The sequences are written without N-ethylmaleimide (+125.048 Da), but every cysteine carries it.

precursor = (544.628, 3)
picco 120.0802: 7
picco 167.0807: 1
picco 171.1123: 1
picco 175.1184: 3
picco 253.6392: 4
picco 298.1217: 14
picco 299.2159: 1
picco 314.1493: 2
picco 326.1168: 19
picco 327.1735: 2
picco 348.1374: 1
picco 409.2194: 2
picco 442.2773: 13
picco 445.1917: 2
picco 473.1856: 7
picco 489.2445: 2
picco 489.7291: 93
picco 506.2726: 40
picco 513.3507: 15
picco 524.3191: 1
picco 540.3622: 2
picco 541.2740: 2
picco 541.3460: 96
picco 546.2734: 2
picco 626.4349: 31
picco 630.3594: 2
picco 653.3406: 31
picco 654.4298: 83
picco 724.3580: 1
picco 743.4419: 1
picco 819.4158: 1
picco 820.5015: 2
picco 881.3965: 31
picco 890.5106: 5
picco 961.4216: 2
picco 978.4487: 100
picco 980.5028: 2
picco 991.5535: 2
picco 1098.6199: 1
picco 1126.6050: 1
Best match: RITAVIPCFPYAR (prob. 99%)
Modified residues: only the fixed ones; Elemental formula: C76H118N20O18S; Monoisotopic mass: 1630.8654 Da; Share of listed intensity explained: 96%; Neutral mass: 1630.862 Da; Stretches of unproven order: R1-A4, Y11-A12
Peaks accounted for:
m/z 120.0802: imm. F
m/z 171.1123: internal AV
m/z 175.1184: y1
m/z 253.6392: y4++
m/z 298.1217: internal PC-CO
m/z 326.1168: internal PC
m/z 327.1735: y5++
m/z 409.2194: y3
m/z 442.2773: b4
m/z 473.1856: internal PCF
m/z 489.2445: y4-NH3
m/z 489.7291: y7++
m/z 506.2726: y4
m/z 513.3507: a5
m/z 524.3191: b5-NH3
m/z 541.3460: b5
m/z 546.2734: y8++
m/z 626.4349: a6
m/z 653.3406: y5
m/z 654.4298: b6
m/z 881.3965: y6
m/z 961.4216: y7-NH3
m/z 978.4487: y7
m/z 1098.6199: a9
m/z 1126.6050: b9

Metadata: The study covers Yarrowia lipolytica and Rhodotorula toruloides. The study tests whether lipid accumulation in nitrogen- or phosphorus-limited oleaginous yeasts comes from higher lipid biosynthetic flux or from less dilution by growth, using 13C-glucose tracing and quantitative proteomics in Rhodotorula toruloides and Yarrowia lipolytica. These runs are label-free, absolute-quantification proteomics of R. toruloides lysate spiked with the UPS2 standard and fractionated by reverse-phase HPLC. Proteolysis was carried out with trypsin. Fragmentation by HCD.